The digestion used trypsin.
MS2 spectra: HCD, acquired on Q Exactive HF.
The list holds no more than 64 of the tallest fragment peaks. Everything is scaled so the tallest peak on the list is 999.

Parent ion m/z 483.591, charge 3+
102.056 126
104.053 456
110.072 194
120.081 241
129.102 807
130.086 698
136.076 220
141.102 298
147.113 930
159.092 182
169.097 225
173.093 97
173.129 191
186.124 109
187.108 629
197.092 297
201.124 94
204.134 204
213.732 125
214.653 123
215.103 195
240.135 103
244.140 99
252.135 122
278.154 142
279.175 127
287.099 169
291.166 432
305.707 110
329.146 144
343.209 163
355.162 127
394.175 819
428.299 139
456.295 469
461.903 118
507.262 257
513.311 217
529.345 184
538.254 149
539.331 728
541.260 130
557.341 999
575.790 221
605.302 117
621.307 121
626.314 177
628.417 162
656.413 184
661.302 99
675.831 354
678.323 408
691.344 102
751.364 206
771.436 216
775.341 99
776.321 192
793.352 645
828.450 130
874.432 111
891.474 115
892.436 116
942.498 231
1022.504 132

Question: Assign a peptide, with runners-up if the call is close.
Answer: SRVITVDGNICSGK
Probability correct: 99%

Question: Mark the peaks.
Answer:
129.102 y1-18
130.086 y1-17
147.113 y1
173.129 internal-TV-28
186.124 y2-18
187.108 y2-17
201.124 internal-TV
204.134 y2
215.103 internal-VD
244.140 b2
279.175 b5^2+
287.099 internal-DGN
291.166 y3
343.209 b3
394.175 y4
428.299 a4
456.295 b4
507.262 y5
529.345 a5
539.331 b5-18
557.341 b5
621.307 y6
628.417 a6
656.413 b6
661.302 y7-17
678.323 y7
771.436 b7
775.341 y8-18
776.321 y8-17
793.352 y8
828.450 b8
942.498 b9

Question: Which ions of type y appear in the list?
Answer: y1, y2, y3, y4, y5, y6, y7 and y8.

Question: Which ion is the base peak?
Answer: That peak, m/z 557.341, is b5: the first 5 residues (SRVIT), charge 1+.